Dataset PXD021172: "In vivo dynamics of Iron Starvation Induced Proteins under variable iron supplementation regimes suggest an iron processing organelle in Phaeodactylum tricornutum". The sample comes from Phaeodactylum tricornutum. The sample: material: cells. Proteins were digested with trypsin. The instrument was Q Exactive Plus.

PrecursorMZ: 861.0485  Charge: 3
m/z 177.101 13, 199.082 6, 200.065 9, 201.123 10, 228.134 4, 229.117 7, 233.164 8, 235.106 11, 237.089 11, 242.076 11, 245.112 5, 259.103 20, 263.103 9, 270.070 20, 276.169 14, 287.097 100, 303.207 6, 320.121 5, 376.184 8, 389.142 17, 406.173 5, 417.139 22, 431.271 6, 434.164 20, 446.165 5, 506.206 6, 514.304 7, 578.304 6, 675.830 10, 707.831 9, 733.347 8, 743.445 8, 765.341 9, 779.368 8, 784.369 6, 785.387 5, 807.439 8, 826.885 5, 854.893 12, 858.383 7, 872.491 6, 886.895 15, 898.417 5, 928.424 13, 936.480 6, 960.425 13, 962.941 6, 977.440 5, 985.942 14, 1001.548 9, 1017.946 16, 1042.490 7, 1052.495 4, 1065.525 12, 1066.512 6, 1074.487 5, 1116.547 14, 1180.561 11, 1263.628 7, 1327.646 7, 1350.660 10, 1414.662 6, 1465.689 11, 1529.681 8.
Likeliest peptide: [+57.0215]-NDFIDFGWDSFDEETKM[+15.9949]QKR, weak, 60% or ND[+57.0215]FIDFGWDSFDEETKM[+15.9949]QKR, very weak, 10%
Labelled peaks, taking the likeliest candidate: b2 287.10; b3-17 417.14; a2 259.10; b2-17 270.07; b3 434.16; int WDS 389.14; y16(2+) 1017.95; y14(2+) 886.90; y16-64(2+) 985.94; y15(2+) 960.43; y15-64(2+) 928.42; y14-64(2+) 854.89; y8 1065.53; y9 1180.56; y12-64 1465.69; int SF 235.11; y11-64(2+) 675.83; int ID-28 201.12; y11-64 1350.66; int DF 263.10; y12(2+) 765.34; y11(2+) 707.83; y12 1529.68; y6 807.44; y12-64(2+) 733.35; int DFI 376.18; y6-64 743.45; y10-64 1263.63; y10 1327.65; y13(2+) 858.38; y4-64 514.30; y17-64(2+) 1042.49; int ID 229.12; y7-64 872.49; y11 1414.66; y4 578.30; y2 303.21; y3 431.27; y7 936.48; int DFG 320.12; y17(2+) 1074.49; a3 406.17; int GWDS 446.17